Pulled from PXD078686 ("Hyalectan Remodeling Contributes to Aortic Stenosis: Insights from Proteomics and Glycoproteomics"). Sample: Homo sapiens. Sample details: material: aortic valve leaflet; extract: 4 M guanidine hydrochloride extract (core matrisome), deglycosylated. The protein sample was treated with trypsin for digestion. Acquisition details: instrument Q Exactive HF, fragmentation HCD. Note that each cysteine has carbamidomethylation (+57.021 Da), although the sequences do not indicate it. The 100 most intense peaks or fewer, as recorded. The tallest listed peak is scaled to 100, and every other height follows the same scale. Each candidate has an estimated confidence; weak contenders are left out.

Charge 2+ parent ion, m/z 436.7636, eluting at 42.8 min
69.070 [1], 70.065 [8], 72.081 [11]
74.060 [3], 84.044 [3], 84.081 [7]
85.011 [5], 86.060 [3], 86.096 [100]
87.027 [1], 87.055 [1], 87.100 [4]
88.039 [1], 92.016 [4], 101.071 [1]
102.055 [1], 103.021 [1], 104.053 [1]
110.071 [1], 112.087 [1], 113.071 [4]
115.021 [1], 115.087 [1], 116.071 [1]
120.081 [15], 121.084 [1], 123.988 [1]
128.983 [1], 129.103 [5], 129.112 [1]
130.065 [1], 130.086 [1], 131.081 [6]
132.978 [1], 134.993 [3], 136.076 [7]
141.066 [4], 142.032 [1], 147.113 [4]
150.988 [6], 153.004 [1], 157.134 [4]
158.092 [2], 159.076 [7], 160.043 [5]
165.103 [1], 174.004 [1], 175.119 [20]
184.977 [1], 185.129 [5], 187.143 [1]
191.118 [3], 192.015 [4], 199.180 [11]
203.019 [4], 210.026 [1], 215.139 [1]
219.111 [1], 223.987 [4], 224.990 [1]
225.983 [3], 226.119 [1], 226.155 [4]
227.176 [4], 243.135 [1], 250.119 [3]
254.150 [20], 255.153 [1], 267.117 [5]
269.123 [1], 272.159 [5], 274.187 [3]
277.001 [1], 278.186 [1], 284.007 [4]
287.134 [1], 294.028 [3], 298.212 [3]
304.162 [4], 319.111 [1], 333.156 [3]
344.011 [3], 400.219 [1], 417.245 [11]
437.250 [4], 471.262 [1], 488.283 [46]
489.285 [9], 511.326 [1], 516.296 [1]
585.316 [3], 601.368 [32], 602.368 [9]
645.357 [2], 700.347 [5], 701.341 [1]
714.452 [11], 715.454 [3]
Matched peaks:
74.060	imm(T)
84.044	imm(E-H2O)
86.096	imm(L/I)
87.100	imm(L/I) M+1
102.055	imm(E)
112.087	imm(R-NH3)
129.112	imm(R)
131.081	a2
141.066	b2-H2O
157.134	int LA-CO
158.092	y1-NH3
159.076	b2
175.119	y1
185.129	int LA
187.143	int TL-CO
199.180	int LL-CO
215.139	int TL
227.176	int LL
243.135	int LE
254.150	b3-H2O
255.153	b3-H2O M+1
272.159	b3
287.134	y2-NH3
298.212	int LLA
304.162	y2
400.219	y3-NH3
417.245	y3
488.283	y4
489.285	y4 M+1
601.368	y5
602.368	y5 M+1
714.452	y6
715.454	y6 M+1
Best match: GTLLALER, probability 99%
PTMs: none; Elemental formula: C38H69N11O12; Precursor mass error: -0.1 ppm; Observed mass: 871.513 Da; Order not shown by the fragments: G1-T2